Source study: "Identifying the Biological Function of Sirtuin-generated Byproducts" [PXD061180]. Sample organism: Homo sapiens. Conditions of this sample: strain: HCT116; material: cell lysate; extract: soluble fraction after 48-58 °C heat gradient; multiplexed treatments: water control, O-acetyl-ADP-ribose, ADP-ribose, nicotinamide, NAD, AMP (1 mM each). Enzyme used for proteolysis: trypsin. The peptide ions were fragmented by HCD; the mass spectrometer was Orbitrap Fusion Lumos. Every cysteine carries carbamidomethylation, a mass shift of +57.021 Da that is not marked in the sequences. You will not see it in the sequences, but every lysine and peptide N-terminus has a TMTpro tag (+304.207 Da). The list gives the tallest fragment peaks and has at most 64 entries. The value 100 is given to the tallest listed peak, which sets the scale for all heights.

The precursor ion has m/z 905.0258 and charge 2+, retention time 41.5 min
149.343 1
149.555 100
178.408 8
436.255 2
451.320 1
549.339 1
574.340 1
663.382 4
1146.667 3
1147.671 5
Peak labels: 451.32 = y(1); 1146.67 = y(8); 436.26 = b(1); 549.34 = b(2); 663.38 = b(3)
Peptide: MLNPPAEVTTK
Probability correct: 90%
Monoisotopic mass: 1808.0363 Da | Share of listed intensity explained: 9% | From protein: X-ray repair cross-complementing protein 5 (XRCC5, P13010) | Protein positions: 515-525 | Taxon: Homo sapiens | Specificity: one end was not made by the enzyme